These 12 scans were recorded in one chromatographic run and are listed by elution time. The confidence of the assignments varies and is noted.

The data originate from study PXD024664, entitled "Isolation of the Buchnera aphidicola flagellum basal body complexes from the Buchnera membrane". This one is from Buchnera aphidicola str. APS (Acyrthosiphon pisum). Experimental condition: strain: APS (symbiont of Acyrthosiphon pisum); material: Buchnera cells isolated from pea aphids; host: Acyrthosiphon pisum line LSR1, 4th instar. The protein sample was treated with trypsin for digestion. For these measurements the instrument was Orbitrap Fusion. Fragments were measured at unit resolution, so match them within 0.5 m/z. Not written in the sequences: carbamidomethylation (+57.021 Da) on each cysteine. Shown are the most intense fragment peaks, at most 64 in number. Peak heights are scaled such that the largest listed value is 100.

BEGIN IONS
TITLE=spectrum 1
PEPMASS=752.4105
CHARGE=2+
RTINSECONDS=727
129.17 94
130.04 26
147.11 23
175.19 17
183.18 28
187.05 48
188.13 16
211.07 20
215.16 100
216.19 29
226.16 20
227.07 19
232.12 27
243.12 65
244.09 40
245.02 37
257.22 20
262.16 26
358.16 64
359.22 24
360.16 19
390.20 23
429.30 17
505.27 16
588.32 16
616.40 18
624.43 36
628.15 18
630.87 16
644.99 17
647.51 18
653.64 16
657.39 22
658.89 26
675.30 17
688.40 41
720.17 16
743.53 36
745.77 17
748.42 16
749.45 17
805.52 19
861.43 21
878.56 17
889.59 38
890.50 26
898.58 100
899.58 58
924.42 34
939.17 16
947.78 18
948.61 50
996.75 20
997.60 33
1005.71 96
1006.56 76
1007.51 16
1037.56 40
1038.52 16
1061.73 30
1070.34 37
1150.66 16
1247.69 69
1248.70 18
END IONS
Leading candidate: KKPILSTSGGTSDGR (98%)
Peak assignments:
mz,ion
1247.69,y13
688.40,y14^2
1037.56,y11
743.53,p-H2O^2
624.43,y13^2
924.42,y10
232.12,y2
257.22,b2
1248.70,y13 isotope
175.19,y1
1150.66,y12
1038.52,y11 isotope

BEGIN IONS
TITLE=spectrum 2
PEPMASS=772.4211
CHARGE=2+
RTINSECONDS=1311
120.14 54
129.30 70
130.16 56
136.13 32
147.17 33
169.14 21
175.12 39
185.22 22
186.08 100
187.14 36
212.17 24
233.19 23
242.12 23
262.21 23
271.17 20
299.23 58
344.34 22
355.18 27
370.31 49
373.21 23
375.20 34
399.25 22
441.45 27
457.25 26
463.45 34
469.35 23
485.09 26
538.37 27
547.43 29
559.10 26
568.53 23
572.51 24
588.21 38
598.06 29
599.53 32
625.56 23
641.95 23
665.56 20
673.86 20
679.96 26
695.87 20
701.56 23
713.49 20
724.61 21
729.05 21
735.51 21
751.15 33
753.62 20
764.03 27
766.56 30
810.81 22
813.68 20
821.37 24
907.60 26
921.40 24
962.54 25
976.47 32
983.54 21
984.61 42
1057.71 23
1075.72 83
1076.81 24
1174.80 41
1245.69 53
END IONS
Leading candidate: no reliable match

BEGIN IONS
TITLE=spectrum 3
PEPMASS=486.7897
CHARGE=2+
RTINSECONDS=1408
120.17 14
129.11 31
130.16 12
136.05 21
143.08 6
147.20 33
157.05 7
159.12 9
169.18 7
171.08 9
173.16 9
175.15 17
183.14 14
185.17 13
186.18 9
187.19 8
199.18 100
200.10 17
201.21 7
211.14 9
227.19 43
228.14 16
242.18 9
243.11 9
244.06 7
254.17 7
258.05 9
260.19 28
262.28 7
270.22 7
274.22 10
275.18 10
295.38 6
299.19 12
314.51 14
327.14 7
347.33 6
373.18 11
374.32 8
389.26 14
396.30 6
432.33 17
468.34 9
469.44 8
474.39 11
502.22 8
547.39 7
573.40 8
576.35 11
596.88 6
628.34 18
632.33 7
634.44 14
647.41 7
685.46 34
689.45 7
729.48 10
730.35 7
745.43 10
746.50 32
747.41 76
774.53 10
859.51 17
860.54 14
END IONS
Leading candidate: ILGDSIVQK (98%)
Peak assignments:
mz,ion
199.18,a2
227.19,b2
147.20,y1
746.50,y7
129.11,y1-H2O
859.51,y8
729.48,y7-NH3
468.34,b5-H2O
689.45,y6

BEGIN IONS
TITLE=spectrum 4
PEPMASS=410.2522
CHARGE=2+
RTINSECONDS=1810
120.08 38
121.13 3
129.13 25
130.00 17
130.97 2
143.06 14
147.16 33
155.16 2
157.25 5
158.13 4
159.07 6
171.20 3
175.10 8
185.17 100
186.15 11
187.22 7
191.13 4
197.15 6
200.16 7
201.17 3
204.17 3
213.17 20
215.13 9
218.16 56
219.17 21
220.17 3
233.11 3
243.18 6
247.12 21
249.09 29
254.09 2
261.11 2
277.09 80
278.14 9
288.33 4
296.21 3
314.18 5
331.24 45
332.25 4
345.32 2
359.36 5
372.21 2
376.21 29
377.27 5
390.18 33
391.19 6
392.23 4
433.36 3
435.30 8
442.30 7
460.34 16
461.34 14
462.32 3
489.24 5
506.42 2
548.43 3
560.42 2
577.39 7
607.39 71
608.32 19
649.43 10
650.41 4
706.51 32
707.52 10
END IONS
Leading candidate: IVFELAK (98%)
Peak assignments:
mz,ion
185.17,a2
607.39,y5
218.16,y2
331.24,y3
120.08,imm(F)
147.16,y1
706.51,y6
129.13,y1-H2O
213.17,b2
608.32,y5 isotope
460.34,y4
707.52,y6 isotope
200.16,y2-H2O
442.30,y4-H2O
489.24,b4

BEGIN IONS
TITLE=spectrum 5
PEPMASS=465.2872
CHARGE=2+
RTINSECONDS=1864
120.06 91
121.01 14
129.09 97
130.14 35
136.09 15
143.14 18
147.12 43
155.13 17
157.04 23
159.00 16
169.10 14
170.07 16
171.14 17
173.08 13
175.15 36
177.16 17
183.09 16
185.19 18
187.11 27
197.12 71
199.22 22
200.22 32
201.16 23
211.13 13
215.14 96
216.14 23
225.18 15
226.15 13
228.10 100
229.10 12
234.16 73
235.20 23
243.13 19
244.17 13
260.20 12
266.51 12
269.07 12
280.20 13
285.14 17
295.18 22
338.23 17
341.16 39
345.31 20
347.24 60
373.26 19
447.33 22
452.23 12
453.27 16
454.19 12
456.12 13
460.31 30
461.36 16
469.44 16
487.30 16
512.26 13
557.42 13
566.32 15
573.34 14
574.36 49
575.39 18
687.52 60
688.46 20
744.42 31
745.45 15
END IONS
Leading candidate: EILNIISK (99%)
Peak assignments:
mz,ion
129.09,y1-H2O
215.14,a2
234.16,y2
687.52,y6
347.24,y3
574.36,y5
147.12,y1
460.31,y4
688.46,y6 isotope
243.13,b2
575.39,y5 isotope
338.23,b3-H2O
453.27,b4-NH3
566.32,b5-NH3
225.18,b2-H2O
452.23,b4-H2O

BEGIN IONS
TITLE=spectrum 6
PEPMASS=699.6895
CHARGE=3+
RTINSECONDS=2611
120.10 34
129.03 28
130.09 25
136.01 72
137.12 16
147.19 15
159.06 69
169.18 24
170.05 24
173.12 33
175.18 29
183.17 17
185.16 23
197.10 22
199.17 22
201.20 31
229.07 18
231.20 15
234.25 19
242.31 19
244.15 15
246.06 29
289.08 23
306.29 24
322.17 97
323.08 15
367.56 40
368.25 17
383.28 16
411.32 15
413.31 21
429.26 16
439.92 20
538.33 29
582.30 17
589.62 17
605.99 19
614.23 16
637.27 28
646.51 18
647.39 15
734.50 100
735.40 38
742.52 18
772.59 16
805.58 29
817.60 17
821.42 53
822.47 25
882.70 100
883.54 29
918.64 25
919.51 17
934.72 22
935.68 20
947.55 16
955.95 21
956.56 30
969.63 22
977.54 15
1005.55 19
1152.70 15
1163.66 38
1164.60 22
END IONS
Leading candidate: none found

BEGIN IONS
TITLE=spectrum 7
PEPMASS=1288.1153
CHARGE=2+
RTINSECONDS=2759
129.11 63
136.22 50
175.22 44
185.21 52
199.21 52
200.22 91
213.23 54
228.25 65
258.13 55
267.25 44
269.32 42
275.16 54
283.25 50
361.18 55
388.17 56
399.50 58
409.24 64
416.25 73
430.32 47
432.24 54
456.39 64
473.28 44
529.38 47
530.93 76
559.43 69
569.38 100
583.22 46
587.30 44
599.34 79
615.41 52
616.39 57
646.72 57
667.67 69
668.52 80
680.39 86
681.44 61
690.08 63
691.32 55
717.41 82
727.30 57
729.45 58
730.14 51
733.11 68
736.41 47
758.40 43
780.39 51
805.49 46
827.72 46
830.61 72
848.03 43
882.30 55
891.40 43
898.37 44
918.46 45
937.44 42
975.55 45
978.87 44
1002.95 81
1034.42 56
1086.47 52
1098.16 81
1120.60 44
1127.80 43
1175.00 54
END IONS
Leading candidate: unknown

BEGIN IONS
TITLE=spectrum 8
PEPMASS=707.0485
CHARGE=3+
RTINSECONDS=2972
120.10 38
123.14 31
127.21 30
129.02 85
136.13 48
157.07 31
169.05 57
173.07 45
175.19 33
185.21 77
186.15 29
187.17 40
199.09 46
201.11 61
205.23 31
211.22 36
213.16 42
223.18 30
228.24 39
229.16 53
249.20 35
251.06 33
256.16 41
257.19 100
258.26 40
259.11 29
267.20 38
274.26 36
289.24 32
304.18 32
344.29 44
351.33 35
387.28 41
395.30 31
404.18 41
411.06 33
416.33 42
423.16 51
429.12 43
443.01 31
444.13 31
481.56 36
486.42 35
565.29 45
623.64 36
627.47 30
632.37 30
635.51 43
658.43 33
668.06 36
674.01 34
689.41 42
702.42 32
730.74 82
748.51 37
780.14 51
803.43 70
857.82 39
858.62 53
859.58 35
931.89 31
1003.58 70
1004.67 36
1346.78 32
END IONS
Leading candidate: not identified

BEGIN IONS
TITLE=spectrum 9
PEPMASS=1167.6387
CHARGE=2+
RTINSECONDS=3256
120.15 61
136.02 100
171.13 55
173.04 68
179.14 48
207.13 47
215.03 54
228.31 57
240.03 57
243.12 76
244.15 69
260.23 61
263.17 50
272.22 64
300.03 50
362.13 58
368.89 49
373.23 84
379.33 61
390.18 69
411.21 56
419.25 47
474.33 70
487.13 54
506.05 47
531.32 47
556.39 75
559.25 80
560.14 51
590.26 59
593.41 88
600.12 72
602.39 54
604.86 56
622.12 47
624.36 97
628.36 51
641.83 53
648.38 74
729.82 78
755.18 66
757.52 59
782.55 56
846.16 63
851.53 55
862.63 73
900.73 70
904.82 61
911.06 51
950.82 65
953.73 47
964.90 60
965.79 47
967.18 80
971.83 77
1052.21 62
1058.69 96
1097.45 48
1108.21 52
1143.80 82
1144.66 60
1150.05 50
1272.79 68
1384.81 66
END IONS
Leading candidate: VVYDFINVIQGDATLNQAIIK (80%)
Peak assignments:
mz,ion
136.02,imm(Y)
624.36,b5
373.23,y3
1143.80,y11
971.83,y9
900.73,y8
1384.81,y13
950.82,b8
120.15,imm(F)
260.23,y2
1144.66,y11 isotope
851.53,b7
171.13,a2

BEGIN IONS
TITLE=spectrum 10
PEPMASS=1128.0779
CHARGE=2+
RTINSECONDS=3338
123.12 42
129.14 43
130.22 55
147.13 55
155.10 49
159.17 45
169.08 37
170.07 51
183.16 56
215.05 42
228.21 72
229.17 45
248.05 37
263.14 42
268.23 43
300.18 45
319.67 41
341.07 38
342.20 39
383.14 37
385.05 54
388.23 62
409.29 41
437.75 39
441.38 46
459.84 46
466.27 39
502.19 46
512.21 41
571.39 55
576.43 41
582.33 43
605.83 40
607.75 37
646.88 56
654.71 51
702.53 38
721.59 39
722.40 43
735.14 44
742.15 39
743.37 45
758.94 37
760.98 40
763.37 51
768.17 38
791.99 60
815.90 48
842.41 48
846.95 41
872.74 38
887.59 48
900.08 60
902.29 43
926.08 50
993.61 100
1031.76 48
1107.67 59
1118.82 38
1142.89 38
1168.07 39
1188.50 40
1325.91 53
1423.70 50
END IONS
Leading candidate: INMLGCAGIFNAPSSLLSYVK (30%)
Peak assignments:
mz,ion
993.61,y9
228.21,b2
147.13,y1
1325.91,y12
743.37,b7-NH3
722.40,y6
129.14,y1-H2O
409.29,y3
342.20,b3-NH3

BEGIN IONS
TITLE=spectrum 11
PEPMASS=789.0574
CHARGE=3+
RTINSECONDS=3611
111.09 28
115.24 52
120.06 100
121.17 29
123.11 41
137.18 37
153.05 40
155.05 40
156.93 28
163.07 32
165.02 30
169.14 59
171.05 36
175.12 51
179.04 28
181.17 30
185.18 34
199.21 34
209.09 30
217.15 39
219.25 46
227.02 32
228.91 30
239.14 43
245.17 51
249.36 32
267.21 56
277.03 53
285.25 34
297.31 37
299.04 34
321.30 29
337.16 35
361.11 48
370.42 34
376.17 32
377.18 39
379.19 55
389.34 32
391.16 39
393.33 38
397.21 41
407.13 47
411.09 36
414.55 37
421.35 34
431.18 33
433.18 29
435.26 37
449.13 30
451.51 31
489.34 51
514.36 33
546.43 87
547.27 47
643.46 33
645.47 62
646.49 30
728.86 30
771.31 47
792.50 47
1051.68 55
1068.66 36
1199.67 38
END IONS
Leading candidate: VPFFTISGSDFVEM[Oxidation]FVGVGASR (90%)
Peak assignments:
mz,ion
120.06,imm(F)
546.43,y6
645.47,y7
169.14,a2
489.34,y5
175.12,y1
792.50,y8 or b7
1068.66,y10
646.49,y7 isotope
179.04,b2-H2O

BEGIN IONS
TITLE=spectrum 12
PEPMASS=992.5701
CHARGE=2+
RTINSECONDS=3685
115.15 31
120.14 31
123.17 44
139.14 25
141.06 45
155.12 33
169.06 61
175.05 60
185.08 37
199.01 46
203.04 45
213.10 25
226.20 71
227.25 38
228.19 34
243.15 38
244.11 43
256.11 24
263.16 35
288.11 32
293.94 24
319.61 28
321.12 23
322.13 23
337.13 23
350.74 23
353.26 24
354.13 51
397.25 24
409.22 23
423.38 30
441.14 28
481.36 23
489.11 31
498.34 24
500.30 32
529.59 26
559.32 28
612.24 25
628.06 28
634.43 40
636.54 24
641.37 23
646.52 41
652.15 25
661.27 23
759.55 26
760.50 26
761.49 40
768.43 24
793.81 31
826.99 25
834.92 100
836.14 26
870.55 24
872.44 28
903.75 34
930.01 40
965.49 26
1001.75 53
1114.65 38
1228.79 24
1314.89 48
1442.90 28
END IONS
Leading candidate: no reliable match